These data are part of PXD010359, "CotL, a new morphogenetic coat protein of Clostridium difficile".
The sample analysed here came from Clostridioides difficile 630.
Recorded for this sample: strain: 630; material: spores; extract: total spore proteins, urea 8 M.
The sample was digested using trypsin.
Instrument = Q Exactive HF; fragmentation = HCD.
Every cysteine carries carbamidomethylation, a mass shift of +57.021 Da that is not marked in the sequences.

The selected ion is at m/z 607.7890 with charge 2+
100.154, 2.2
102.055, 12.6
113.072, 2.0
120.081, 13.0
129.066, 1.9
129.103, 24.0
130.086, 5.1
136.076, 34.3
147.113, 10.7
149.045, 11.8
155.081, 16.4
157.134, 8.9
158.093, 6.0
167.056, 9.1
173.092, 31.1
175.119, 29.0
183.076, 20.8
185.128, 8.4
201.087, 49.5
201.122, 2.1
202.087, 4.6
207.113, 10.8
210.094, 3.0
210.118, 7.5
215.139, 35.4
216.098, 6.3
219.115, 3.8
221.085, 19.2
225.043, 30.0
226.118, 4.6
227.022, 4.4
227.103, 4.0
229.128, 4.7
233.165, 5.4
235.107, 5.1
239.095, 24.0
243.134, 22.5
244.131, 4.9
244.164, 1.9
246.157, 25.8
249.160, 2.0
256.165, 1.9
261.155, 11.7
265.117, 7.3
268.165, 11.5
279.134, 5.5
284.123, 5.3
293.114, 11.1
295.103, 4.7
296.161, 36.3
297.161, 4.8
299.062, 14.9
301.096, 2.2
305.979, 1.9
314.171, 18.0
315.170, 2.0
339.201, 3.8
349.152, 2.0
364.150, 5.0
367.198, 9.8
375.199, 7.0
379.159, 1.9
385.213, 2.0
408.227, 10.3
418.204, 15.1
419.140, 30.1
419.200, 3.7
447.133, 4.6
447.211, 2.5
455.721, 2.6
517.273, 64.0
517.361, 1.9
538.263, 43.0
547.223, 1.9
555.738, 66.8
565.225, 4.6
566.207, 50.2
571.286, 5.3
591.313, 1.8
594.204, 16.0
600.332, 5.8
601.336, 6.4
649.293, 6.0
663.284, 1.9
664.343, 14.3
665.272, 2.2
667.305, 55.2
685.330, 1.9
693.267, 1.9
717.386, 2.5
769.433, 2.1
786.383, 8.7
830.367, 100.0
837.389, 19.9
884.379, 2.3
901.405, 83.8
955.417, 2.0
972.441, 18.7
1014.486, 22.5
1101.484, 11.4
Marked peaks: y7 at 901.405; b3-18 at 296.161; a2 at 215.139; Imm-Y at 136.076; y1-18 at 129.103; b2 at 243.134; y8 at 972.441; b3 at 314.171; Imm-F at 120.081; Imm-E at 102.055; y2 at 261.155; y9 at 1101.484; y1 at 147.113; y3 at 408.227; y6 at 786.383; y4 at 571.286; y1-17 at 130.086; y2-17 at 244.131; y7-17 at 884.379; y8-17 at 955.417; y5 at 685.330; internal-TNY at 379.159
Top hit: IEADTNYFNK [99%]
PTMs: none
Precursor mass error: +1.6 ppm
Protein match: Signaling protein (CD630_02040, Q18CU3)
Location: 415-424
Species: Clostridioides difficile
Precursor neutral mass: 1213.563 Da
Stretches of unproven order: none